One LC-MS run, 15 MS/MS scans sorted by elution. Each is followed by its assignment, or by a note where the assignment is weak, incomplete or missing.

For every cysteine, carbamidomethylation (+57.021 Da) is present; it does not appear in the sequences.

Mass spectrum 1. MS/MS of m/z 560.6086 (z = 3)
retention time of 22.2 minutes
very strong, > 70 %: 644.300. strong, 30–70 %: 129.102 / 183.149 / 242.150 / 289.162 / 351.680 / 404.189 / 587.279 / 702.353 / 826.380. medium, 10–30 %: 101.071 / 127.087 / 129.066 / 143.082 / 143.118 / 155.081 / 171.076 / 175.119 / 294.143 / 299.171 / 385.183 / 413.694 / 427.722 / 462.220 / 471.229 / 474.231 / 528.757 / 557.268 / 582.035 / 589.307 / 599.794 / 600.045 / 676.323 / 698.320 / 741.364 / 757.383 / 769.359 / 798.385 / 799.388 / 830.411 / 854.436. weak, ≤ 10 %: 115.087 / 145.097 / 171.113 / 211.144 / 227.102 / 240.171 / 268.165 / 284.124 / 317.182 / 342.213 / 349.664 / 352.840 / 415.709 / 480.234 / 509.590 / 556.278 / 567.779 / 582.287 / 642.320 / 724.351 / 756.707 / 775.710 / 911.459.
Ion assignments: 101.071: a(2); 127.087: internal GP-CO; 129.066: b(2); 143.082: internal P(+15.99)G-CO; 143.118: internal IG-CO; 155.081: internal GP; 171.076: internal P(+15.99)G; 171.113: internal IG; 175.119: y(1); 183.149: internal PI-CO; 211.144: internal PI; 227.102: internal P(+15.99)P(+15.99); 268.165: internal GPI; 284.124: internal GP(+15.99)P(+15.99); 294.143: y(5)++; 349.664: b(8)++; 385.183: b(9)++; 413.694: b(10)++; 427.722: y(8)++; 462.220: b(11)++; 471.229: b(5); 474.231: y(4); 587.279: y(5); 644.300: y(6); 698.320: b(8); 741.364: a(9); 757.383: y(7); 769.359: b(9); 798.385: a(10); 826.380: b(10); 854.436: y(8); 911.459: y(9)
Plausible peptides:
#1 GARGEP(+15.99)GGAGPIGP(+15.99)P(+15.99)GER (0.70)
#2 another sequence or form (0.30)

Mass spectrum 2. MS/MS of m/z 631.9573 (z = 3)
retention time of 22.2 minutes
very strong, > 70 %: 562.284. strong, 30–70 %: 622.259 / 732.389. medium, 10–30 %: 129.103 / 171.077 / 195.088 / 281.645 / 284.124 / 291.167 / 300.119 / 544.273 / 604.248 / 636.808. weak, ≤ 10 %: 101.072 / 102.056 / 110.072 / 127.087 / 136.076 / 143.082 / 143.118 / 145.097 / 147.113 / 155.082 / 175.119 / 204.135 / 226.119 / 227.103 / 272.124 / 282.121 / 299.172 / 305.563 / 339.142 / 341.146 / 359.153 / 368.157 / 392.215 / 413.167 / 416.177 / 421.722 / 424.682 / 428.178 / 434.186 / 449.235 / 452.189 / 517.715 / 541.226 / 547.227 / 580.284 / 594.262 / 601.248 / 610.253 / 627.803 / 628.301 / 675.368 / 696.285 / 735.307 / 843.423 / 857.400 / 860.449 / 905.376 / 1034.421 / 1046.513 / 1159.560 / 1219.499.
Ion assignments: 101.072: imm(Q); 102.056: imm(E); 110.072: imm(H); 129.103: y(1)-H2O; 143.082: internal GP(+15.99)-CO; 147.113: y(1); 171.077: internal GP(+15.99); 195.088: b(2); 204.135: y(2); 227.103: internal P(+15.99)P(+15.99); 272.124: internal P(+15.99)GT; 281.645: y(6)++; 282.121: b(3); 284.124: internal GP(+15.99)P(+15.99); 291.167: y(3); 299.172: internal QGL; 300.119: internal P(+15.99)GE; 339.142: b(4); 341.146: internal GP(+15.99)P(+15.99)G; 359.153: b(8)-H2O++; 368.157: b(8)++; 392.215: y(4); 413.167: internal P(+15.99)P(+15.99)GE; 416.177: internal P(+15.99)GTSG; 421.722: y(9)-H2O++; 424.682: b(9)++; 428.178: internal P(+15.99)GEQ; 449.235: y(5); 452.189: b(5); 517.715: b(11)++; 541.226: internal P(+15.99)P(+15.99)GEQ; 544.273: y(6)-H2O; 547.227: b(6)-H2O; 562.284: y(6); 580.284: y(12)++; 594.262: a(7); 601.248: b(13)-H2O++; 604.248: b(7)-H2O; 610.253: b(13)++; 622.259: b(7); 627.803: y(13)-H2O++; 628.301: y(13)-NH3++; 636.808: y(13)++; 675.368: y(7); 732.389: y(8); 735.307: b(8); 843.423: y(9)-NH3; 860.449: y(9); 905.376: b(10); 1034.421: b(11); 1046.513: y(11); 1159.560: y(12); 1219.499: b(13)
Plausible peptides:
#1 GHSGP(+15.99)P(+15.99)GP(+15.99)P(+15.99)GEQGLP(+15.99)GTSGK (0.75)
#2 another sequence or form (0.25)

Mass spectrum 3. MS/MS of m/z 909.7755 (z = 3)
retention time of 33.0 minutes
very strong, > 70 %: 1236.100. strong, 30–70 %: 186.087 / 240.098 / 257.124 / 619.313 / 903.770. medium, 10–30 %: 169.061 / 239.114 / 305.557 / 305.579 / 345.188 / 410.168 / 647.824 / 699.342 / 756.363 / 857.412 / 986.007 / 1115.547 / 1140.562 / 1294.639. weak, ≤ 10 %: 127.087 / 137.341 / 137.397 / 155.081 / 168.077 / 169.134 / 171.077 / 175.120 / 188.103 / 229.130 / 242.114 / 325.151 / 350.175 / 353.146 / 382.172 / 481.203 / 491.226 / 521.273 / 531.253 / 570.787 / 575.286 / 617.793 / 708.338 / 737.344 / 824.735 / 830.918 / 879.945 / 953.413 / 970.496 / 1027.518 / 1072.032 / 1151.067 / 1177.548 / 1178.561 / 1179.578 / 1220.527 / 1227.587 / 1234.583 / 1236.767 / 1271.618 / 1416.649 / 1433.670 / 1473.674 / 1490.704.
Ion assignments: none
Plausible peptides: unassigned

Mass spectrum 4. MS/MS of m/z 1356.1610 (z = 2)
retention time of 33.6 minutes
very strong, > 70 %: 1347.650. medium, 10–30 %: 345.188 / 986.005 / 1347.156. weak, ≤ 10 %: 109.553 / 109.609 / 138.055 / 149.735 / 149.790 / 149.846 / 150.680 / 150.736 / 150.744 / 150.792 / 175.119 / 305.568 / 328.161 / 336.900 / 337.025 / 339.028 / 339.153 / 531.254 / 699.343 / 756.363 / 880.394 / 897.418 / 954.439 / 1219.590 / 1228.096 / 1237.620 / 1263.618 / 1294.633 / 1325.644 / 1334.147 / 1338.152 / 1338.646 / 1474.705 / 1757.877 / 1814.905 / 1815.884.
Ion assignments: 175.119: y(1); 328.161: y(3)-NH3; 345.188: y(3); 531.254: y(5); 699.343: y(7); 756.363: y(8); 880.394: b(10)-NH3; 897.418: b(10); 954.439: b(11); 986.005: y(21)++; 1228.096: y(27)++; 1237.620: y(13); 1263.618: y(28)++; 1294.633: y(14); 1347.156: precursor-H2O++; 1347.650: precursor-NH3++; 1474.705: b(17); 1757.877: y(19); 1814.905: y(20); 1815.884: y(20) iso1
Plausible peptides:
#1 QGAPGASGDRGPP(+15.99)GPVGPP(+15.99)GLTGPAGEP(+15.99)GR (0.30)
#2 another sequence or form (0.70)

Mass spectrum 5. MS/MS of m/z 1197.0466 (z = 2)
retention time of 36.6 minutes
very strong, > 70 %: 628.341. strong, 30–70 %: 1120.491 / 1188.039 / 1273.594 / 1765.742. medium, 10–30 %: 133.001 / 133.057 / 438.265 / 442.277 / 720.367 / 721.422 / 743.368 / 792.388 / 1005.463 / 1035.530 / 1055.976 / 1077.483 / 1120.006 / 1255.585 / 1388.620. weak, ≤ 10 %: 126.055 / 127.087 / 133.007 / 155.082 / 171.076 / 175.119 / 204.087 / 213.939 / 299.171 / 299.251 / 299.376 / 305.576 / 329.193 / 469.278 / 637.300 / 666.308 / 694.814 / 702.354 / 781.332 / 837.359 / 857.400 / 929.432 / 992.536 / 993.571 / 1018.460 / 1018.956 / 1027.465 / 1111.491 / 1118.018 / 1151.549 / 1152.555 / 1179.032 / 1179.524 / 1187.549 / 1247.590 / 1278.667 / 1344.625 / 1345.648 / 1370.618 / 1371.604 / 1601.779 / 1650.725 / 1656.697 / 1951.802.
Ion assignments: none
Plausible peptides: no reliable match

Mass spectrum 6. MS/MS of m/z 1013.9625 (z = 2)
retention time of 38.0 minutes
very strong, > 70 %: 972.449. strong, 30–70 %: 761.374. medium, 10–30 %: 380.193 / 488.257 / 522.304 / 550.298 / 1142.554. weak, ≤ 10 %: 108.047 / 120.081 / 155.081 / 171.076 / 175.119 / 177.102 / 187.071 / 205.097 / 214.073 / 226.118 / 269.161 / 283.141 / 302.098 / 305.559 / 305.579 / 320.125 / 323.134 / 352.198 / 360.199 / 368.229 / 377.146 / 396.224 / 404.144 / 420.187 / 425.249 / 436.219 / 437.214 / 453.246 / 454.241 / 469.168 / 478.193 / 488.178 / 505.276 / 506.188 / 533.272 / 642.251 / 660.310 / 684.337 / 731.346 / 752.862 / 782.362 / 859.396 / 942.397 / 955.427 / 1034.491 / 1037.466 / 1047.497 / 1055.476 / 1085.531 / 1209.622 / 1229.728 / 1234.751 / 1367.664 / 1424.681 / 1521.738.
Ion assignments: 120.081: imm(F); 155.081: internal PG; 171.076: internal P(+15.99)G; 175.119: y(1); 177.102: a(2); 187.071: internal GE; 205.097: b(2); 226.118: internal PQ; 283.141: internal GPQ; 302.098: internal DGE; 320.125: b(3); 360.199: y(3); 377.146: b(4); 380.193: internal PGPQ; 396.224: internal PQGI; 437.214: internal PGPQG; 478.193: a(5); 488.178: b(5)-H2O; 488.257: y(4); 506.188: b(5); 550.298: internal PGPQGI; 642.251: b(7)-H2O; 660.310: y(6); 684.337: y(14)++; 731.346: y(7); 752.862: y(16)-NH3++; 761.374: y(16)++; 859.396: y(9); 942.397: b(10); 955.427: y(10)-NH3; 972.449: y(10); 1037.466: b(11)-H2O; 1055.476: b(11); 1085.531: y(11); 1142.554: y(12); 1521.738: y(16)
Plausible peptides:
#1 GFDGEPGPQGIP(+15.99)GAAGDQGQR (0.90)

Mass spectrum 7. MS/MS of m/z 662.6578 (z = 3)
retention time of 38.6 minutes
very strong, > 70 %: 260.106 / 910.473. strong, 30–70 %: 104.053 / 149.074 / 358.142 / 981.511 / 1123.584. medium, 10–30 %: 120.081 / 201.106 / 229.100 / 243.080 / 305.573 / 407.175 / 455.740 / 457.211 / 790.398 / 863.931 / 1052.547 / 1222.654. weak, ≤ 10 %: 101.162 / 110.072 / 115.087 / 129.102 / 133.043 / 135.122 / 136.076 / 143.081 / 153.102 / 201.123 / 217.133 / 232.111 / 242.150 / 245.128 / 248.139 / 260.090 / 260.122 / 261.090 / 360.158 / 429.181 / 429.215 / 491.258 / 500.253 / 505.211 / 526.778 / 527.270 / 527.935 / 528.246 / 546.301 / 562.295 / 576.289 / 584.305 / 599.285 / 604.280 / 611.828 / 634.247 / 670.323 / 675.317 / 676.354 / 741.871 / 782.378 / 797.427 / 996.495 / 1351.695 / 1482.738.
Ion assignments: none
Plausible peptides: no peptide assigned

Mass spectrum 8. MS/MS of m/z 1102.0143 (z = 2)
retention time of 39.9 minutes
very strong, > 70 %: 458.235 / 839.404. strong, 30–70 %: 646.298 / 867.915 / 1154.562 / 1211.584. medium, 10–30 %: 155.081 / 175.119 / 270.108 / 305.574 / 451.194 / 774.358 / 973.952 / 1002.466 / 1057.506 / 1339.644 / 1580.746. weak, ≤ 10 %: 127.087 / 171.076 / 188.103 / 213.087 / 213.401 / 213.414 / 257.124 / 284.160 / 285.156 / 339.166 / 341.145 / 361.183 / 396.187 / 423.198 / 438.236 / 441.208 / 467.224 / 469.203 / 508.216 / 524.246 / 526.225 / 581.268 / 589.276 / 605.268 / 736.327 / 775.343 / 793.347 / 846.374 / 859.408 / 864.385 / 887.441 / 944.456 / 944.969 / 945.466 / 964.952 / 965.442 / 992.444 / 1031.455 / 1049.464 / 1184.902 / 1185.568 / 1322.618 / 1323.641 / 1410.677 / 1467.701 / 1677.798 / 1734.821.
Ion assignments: 127.087: internal GP-CO; 155.081: internal GP; 171.076: internal P(+15.99)G; 175.119: y(1); 213.087: internal PD; 257.124: b(4); 270.108: internal GPD; 284.160: internal P(+15.99)GL; 339.166: internal PP(+15.99)GA; 341.145: internal AGPD; 361.183: y(3); 396.187: internal QGPP(+15.99); 441.208: y(4)-NH3; 451.194: b(6)-H2O; 458.235: y(4); 467.224: internal PP(+15.99)GAQ; 469.203: b(6); 508.216: b(7)-H2O; 524.246: internal PP(+15.99)GAQG; 526.225: b(7); 589.276: y(5); 605.268: b(8)-H2O; 646.298: y(6); 736.327: b(9); 774.358: y(7); 775.343: b(10)-H2O; 793.347: b(10); 839.404: y(17)++; 846.374: b(11)-H2O; 859.408: y(18)-NH3++; 864.385: b(11); 867.915: y(18)++; 887.441: y(8); 944.456: y(9); 964.952: y(20)-H2O++; 965.442: y(20)-NH3++; 973.952: y(20)++; 992.444: b(12); 1002.466: y(21)++; 1031.455: b(13)-H2O; 1049.464: b(13); 1057.506: y(10); 1154.562: y(11); 1211.584: y(12); 1322.618: y(13)-NH3; 1323.641: y(13)-NH3 iso1; 1339.644: y(13); 1410.677: y(14); 1467.701: y(15); 1580.746: y(16); 1677.798: y(17); 1734.821: y(18)
Plausible peptides:
#1 GAAGPDGPP(+15.99)GAQGPP(+15.99)GLQGMPGER (0.90)

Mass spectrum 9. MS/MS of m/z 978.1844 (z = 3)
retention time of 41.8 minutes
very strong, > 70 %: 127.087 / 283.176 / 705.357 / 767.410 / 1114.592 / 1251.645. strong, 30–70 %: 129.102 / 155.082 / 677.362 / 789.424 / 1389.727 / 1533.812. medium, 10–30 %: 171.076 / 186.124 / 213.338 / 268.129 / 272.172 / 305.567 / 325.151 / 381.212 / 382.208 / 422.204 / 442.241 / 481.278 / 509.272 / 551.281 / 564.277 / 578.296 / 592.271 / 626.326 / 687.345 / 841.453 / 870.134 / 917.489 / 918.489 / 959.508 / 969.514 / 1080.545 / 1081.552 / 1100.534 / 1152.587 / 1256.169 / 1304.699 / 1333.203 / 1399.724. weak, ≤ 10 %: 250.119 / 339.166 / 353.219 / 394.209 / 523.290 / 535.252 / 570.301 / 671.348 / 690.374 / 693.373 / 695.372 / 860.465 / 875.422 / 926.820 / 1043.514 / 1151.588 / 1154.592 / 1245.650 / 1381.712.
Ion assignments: 127.087: a(2); 155.082: b(2); 171.076: internal P(+15.99)G; 186.124: internal GK; 250.119: b(3)-H2O; 268.129: b(3); 272.172: y(2); 283.176: internal PGK; 325.151: b(4); 339.166: internal P(+15.99)GPA; 381.212: internal PP(+15.99)GI; 394.209: a(5); 422.204: b(5); 442.241: y(4); 509.272: internal P(+15.99)GPAGI; 535.252: b(6); 551.281: internal P(+15.99)GPP(+15.99)GI; 564.277: a(7); 570.301: y(6); 592.271: b(7); 626.326: y(13)++; 671.348: y(7); 677.362: a(8); 687.345: b(8)-H2O; 690.374: y(14)++; 705.357: b(8); 767.410: y(16)++; 841.453: y(9); 860.465: y(18)++; 875.422: b(10); 918.489: b(21)++; 926.820: y(30)+++; 969.514: y(10); 1043.514: b(12); 1080.545: y(11)-NH3; 1081.552: y(11)-NH3 iso1; 1100.534: b(13); 1114.592: y(24)++; 1154.592: y(12); 1251.645: y(13); 1256.169: y(27)++; 1304.699: y(28)++; 1333.203: y(29)++; 1381.712: b(16)-H2O; 1389.727: y(30)++; 1399.724: b(16); 1533.812: y(16)
Plausible peptides:
#1 GPP(+15.99)GPP(+15.99)GIP(+15.99)GPAGISVPGKPGQQGLTGAP(+15.99)GPR (0.65)
#2 another sequence or form (0.35)

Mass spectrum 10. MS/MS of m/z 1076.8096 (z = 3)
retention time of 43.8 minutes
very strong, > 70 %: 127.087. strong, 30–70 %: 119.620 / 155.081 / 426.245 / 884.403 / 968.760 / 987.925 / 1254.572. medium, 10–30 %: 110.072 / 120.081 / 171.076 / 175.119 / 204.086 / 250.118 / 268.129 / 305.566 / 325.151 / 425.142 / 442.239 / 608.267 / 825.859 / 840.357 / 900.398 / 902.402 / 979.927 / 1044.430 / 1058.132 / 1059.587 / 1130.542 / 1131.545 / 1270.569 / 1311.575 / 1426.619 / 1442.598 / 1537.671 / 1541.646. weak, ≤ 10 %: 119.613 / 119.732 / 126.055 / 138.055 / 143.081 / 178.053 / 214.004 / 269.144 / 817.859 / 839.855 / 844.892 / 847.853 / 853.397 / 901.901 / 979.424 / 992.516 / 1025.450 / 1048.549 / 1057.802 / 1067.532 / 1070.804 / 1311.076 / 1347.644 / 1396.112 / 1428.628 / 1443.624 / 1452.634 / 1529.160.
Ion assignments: 110.072: imm(H); 120.081: imm(F); 127.087: a(2); 143.081: internal P(+15.99)G-CO; 155.081: b(2); 171.076: internal P(+15.99)G; 175.119: y(1); 250.118: b(3)-H2O; 268.129: b(3); 325.151: b(4); 425.142: internal HDGD; 426.245: y(4); 608.267: b(7); 839.855: y(15)++; 840.357: y(15)++ iso1; 884.403: y(8); 901.901: b(19)++; 902.402: b(19)++ iso1; 987.925: b(21)++; 1025.450: y(30)+++; 1044.430: y(9); 1057.802: y(31)+++; 1058.132: y(31)+++ iso1; 1070.804: precursor-H2O+++; 1254.572: y(11); 1311.076: y(25)++; 1311.575: y(25)++ iso1; 1396.112: y(27)++; 1426.619: y(13); 1443.624: y(28)-H2O++; 1452.634: y(28)++; 1529.160: y(30)-NH3++; 1537.671: y(30)++; 1541.646: y(14)
Plausible peptides:
#1 GPP(+15.99)GP(+15.99)P(+15.99)GPP(+15.99)GP(+15.99)SGTIGFHDGDPLCPNSCPPGR (0.20)
#2 GPP(+15.99)GP(+15.99)P(+15.99)GP(+15.99)P(+15.99)GPSGTIGFHDGDPLCPNSCPPGR (0.20)
#3 another sequence or form (0.60)
The peaks do not settle the modification site.

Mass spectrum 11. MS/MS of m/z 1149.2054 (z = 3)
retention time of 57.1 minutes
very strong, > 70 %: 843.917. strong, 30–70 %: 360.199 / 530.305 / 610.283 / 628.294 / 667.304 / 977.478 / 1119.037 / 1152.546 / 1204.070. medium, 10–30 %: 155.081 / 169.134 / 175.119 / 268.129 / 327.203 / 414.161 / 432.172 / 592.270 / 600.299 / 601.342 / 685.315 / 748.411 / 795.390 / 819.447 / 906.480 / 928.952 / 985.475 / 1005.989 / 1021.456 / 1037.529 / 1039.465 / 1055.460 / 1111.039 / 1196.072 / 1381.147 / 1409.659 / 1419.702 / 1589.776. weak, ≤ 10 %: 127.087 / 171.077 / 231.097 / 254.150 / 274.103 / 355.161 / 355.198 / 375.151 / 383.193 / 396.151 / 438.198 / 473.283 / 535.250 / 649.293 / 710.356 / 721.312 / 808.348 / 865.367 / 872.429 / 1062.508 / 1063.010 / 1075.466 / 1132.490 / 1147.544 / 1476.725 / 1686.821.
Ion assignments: 127.087: internal GP-CO; 155.081: internal GP; 171.077: internal P(+15.99)G; 175.119: y(1); 231.097: internal ET; 254.150: internal GPV; 268.129: internal GPP(+15.99); 274.103: b(3); 355.161: internal PP(+15.99)GS; 355.198: internal TGPV; 360.199: y(3); 375.151: b(4); 383.193: internal PGID; 414.161: b(5)-H2O; 432.172: b(5); 438.198: internal P(+15.99)GPP(+15.99)G; 473.283: y(4); 530.305: y(5); 535.250: internal P(+15.99)GPP(+15.99)GP; 600.299: a(7); 601.342: y(6); 610.283: b(7)-H2O; 628.294: b(7); 667.304: b(8)-H2O; 685.315: b(8); 710.356: y(14)++; 748.411: y(7); 795.390: y(16)++; 819.447: y(8); 843.917: y(17)++; 872.429: y(18)++; 906.480: y(9); 928.952: y(19)++; 977.478: y(20)++; 1005.989: y(21)++; 1021.456: b(12)-H2O; 1037.529: y(10); 1039.465: b(12); 1062.508: y(22)++; 1063.010: y(22)++ iso1; 1119.037: y(23)++; 1147.544: y(24)++; 1204.070: y(25)++; 1381.147: y(29)++; 1409.659: y(30)++; 1419.702: y(14); 1476.725: y(15); 1589.776: y(16); 1686.821: y(17)
Plausible peptides:
#1 SGETGPVGPP(+15.99)GSP(+15.99)GP(+15.99)P(+15.99)GPP(+15.99)GPP(+15.99)GPGIDMSAFAGLGQR (0.70)
#2 another sequence or form (0.30)

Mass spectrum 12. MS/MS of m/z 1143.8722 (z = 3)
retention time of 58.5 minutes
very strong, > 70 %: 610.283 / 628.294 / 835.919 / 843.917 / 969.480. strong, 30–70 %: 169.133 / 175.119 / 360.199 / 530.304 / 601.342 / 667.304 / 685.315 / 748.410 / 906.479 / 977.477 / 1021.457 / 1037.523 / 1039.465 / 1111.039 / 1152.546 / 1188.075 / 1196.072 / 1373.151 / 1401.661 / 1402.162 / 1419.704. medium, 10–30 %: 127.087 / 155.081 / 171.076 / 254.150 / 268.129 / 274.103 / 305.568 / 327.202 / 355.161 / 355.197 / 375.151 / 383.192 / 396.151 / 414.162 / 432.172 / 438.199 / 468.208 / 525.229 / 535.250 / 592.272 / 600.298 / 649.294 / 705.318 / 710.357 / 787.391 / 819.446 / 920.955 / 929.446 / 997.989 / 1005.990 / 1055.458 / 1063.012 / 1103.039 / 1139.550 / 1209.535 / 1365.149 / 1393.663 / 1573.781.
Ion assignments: 127.087: internal GP-CO; 155.081: internal GP; 171.076: internal P(+15.99)G; 175.119: y(1); 254.150: internal GPV; 268.129: internal GPP(+15.99); 274.103: b(3); 355.161: internal PP(+15.99)GS; 355.197: internal TGPV; 360.199: y(3); 375.151: b(4); 383.192: internal PGID; 414.162: b(5)-H2O; 432.172: b(5); 438.199: internal P(+15.99)GPP(+15.99)G; 468.208: internal PP(+15.99)GSP(+15.99); 525.229: internal PP(+15.99)GSP(+15.99)G; 530.304: y(5); 535.250: internal P(+15.99)GPP(+15.99)GP; 600.298: a(7); 601.342: y(6); 610.283: b(7)-H2O; 628.294: b(7); 667.304: b(8)-H2O; 685.315: b(8); 710.357: y(14)++; 748.410: y(7); 787.391: y(16)++; 819.446: y(8); 835.919: y(17)++; 906.479: y(9); 920.955: y(19)++; 969.480: y(20)++; 997.989: y(21)++; 1021.457: b(12)-H2O; 1037.523: y(10); 1039.465: b(12); 1111.039: y(23)++; 1139.550: y(24)++; 1196.072: y(25)++; 1209.535: b(14); 1373.151: y(29)++; 1401.661: y(30)++; 1402.162: y(30)++ iso1; 1419.704: y(14); 1573.781: y(16)
Plausible peptides:
#1 SGETGPVGPP(+15.99)GSP(+15.99)GP(+15.99)P(+15.99)GPP(+15.99)GPPGPGIDMSAFAGLGQR (0.30)
#2 SGETGPVGPP(+15.99)GSP(+15.99)GPP(+15.99)GP(+15.99)P(+15.99)GPPGPGIDMSAFAGLGQR (0.30)
#3 another sequence or form (0.40)
The peaks do not settle the modification site.

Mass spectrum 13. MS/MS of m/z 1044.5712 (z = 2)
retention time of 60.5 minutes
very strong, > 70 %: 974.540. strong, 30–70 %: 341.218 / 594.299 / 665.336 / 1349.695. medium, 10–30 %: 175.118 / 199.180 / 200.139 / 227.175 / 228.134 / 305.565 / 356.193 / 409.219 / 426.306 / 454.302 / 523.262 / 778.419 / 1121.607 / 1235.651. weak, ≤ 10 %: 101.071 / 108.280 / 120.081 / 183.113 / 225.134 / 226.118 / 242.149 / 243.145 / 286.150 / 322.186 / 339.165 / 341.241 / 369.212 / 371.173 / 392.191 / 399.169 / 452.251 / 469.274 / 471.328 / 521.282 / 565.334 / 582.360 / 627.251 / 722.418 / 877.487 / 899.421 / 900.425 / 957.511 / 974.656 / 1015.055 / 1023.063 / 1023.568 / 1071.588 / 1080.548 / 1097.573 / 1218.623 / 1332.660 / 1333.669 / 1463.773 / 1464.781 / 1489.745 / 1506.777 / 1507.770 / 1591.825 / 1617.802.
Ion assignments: 101.071: imm(Q); 120.081: imm(F); 175.118: y(1); 199.180: a(2); 200.139: internal LN-CO; 227.175: b(2); 228.134: internal LN; 242.149: internal LQ; 322.186: y(2); 341.218: b(3); 356.193: internal NLQ; 392.191: y(3)-NH3; 409.219: y(3); 426.306: a(4); 454.302: b(4); 469.274: internal LNLQ; 523.262: y(4); 565.334: b(5)-NH3; 582.360: b(5); 594.299: y(5); 665.336: y(6); 778.419: y(7); 877.487: y(8); 957.511: b(17)++; 974.540: y(9); 1097.573: b(9)-NH3; 1121.607: y(10); 1218.623: y(11)-NH3; 1235.651: y(11); 1332.660: y(12)-H2O; 1333.669: y(12)-H2O iso1; 1489.745: y(13)-NH3; 1506.777: y(13); 1617.802: y(14)-NH3
Plausible peptides:
#1 LLNLQRN(+0.98)NFPVLAANSFR (0.85)
#2 another sequence or form (0.15)

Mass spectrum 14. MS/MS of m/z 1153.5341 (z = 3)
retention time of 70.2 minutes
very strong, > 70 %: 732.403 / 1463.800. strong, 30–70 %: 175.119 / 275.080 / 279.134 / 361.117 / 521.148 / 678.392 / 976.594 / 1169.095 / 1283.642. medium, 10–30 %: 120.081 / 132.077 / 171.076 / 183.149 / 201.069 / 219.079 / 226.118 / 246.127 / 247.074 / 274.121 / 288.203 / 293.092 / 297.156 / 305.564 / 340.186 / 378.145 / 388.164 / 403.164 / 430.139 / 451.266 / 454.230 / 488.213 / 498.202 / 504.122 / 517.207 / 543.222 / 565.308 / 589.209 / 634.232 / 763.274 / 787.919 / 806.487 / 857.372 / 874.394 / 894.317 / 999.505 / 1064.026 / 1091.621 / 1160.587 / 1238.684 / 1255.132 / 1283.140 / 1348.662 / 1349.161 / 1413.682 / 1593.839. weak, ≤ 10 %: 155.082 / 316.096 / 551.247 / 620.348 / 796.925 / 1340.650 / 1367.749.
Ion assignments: 120.081: imm(F); 155.082: internal PG; 175.119: y(1); 219.079: a(2); 226.118: internal PGA; 246.127: internal CI-CO; 247.074: b(2); 274.121: internal CI; 275.080: internal NC; 288.203: y(2); 340.186: internal PLE; 361.117: b(3); 388.164: internal NCI; 403.164: internal CIE; 451.266: y(3); 454.230: internal NPLE; 488.213: internal PGAFD; 504.122: b(4)-NH3; 517.207: internal NCIE; 521.148: b(4); 565.308: y(4); 634.232: b(5); 678.392: y(5); 732.403: y(13)++; 763.274: b(6); 787.919: y(14)-H2O++; 796.925: y(14)++; 806.487: y(6); 894.317: b(7); 976.594: y(8); 999.505: y(18)++; 1064.026: y(19)++; 1091.621: y(9); 1160.587: y(21)-NH3++; 1169.095: y(21)++; 1238.684: y(10); 1283.140: y(24)++; 1283.642: y(24)++ iso1; 1348.662: y(25)++; 1349.161: y(25)++ iso1; 1463.800: y(13)
Plausible peptides:
#1 N(+0.98)MNCIEMGGNPLENSGFEPGAFDGLKLNYLR (0.80)
#2 NMN(+0.98)CIEMGGNPLENSGFEPGAFDGLKLNYLR (0.10)
The peaks do not settle the modification site.

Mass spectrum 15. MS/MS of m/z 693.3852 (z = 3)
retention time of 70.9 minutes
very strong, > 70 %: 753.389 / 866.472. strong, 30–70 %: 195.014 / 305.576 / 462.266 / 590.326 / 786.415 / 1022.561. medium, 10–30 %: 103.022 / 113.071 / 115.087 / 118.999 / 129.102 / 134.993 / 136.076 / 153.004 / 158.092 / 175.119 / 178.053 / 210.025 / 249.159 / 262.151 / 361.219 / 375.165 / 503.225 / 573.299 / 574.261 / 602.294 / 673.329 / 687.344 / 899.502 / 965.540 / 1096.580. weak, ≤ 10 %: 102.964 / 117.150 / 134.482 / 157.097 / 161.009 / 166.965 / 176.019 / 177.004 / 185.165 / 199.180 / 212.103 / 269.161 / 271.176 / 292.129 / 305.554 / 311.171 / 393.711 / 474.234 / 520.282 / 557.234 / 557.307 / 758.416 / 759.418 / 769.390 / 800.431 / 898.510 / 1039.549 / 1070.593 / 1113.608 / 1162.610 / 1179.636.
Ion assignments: 129.102: internal GV-CO; 136.076: imm(Y); 157.097: internal GV; 158.092: y(1)-NH3; 175.119: y(1); 212.103: internal PN; 262.151: y(2); 271.176: internal LR(+0.98); 292.129: internal YQ; 311.171: b(3); 361.219: y(3); 375.165: internal PNY; 462.266: y(4); 474.234: b(4); 503.225: internal PNYQ; 520.282: b(9)-NH3++; 557.307: b(10)++; 573.299: y(5)-NH3; 574.261: internal PNYQA; 590.326: y(5); 602.294: b(5); 673.329: b(6); 687.344: internal PNYQAL; 753.389: y(6); 758.416: a(7); 769.390: b(7)-NH3; 786.415: b(7); 800.431: b(14)-NH3++; 866.472: y(7); 899.502: b(8); 965.540: y(8); 1022.561: y(9); 1039.549: b(9)-NH3; 1096.580: b(10)-NH3; 1113.608: b(10); 1162.610: y(10)-NH3; 1179.636: y(10)
Plausible peptides:
#1 VPNYQALLR(+0.98)GVLYQTVSR (0.99)

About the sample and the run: Species of origin: Mus musculus. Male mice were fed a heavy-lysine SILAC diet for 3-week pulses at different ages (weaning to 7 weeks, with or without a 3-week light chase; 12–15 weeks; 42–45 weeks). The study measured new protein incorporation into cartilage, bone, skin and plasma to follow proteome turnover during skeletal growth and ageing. The sample: treatment: pulsed SILAC heavy lysine diet. Proteins were digested with trypsin. Dissociation method: HCD.